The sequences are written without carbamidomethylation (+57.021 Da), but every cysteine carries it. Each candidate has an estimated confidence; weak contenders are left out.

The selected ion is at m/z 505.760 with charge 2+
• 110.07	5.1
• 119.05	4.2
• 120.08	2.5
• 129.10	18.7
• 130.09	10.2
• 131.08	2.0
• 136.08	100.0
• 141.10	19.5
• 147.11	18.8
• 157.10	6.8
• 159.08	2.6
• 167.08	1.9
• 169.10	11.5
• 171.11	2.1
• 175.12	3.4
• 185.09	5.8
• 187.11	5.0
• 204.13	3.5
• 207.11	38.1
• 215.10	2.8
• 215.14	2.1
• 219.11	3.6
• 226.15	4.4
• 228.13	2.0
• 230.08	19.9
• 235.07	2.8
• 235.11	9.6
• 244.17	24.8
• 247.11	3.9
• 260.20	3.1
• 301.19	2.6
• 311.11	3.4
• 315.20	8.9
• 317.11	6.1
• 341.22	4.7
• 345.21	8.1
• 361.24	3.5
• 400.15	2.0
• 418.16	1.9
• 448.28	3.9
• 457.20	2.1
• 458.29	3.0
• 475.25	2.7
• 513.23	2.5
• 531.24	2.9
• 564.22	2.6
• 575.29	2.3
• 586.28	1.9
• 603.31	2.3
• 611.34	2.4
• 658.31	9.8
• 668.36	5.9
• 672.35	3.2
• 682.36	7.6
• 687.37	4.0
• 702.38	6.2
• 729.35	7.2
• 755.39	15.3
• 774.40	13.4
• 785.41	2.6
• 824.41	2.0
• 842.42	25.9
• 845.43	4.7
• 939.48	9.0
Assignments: 129.10 = y1-H2O, 130.09 = y1-NH3, 136.08 = imm Y, 141.10 = a2, 147.11 = y1, 157.10 = internal PS-CO, 167.08 = internal PS-H2O, 169.10 = b2, 185.09 = internal PS, 215.14 = internal TL, 228.13 = a3, 260.20 = y2, 361.24 = y3, 448.28 = y4, 611.34 = y5, 668.36 = y6, 755.39 = y7, 824.41 = y8-H2O, 842.42 = y8, 939.48 = y9
Proposed sequence: APSSGYSTLK, probability 0.99
Molecular formula: C44H71N11O16
Calculated monoisotopic mass: 1009.5080 Da
Intensity explained: 51%
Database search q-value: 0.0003

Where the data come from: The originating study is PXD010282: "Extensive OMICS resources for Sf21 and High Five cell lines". Organisms in this study: Spodoptera frugiperda and Trichoplusia ni. Experimental condition: strain: Sf21; material: cells; extract: tryptic peptides, high pH reversed-phase prefractionated; method: MaxQuant Andromeda peak list, HCD FTMS. Peptides were produced with trypsin as the protease. Processing: isotope clusters collapsed and converted to charge 1; other peaks left as measured.